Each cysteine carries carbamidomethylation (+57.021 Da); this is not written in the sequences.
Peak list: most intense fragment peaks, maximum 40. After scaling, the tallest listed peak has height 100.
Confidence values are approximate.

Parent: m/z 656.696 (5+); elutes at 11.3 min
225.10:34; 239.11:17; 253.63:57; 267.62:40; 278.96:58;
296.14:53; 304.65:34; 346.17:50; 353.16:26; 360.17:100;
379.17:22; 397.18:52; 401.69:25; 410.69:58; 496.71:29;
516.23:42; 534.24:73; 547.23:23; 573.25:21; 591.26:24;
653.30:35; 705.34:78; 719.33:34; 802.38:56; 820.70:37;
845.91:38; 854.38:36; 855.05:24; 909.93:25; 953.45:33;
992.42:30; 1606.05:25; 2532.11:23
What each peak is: y14^2 at 705.34, y16^2 at 802.38, y18^2 at 909.93, y19^2 at 953.45, y25^3 at 820.70, y26^3 at 854.38, b3 at 296.14, b4 at 397.18, b5 at 534.24, b5^2 at 267.62, b6 at 591.26, b7 at 719.33, b7^2 at 360.17, b8^2 at 410.69, b10 at 992.42, b10^2 at 496.71, b11^2 at 547.23, b4-18 at 379.17, b5-18 at 516.23, b6-18 at 573.25, b8-18^2 at 401.69, p-17^5 at 653.30, internal HS at 225.10, internal TH at 239.11, internal HSQ at 353.16
Putative peptide: HGTTHGQTGDTSGHSQSGHGQSTQSGSSTTGRR
Reliability: 90%
PTMs: none
Calculated mass: 3278.4393 Da
Intensity explained: 76%
Protein match: Filaggrin-2 (FLG2, Q5D862)
Position in protein: 1844-1876
Protein's organism: Homo sapiens
Observed mass: 3278.444 Da

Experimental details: The sample originates from Homo sapiens. The sample was digested using trypsin. The instrument was Q Exactive HF.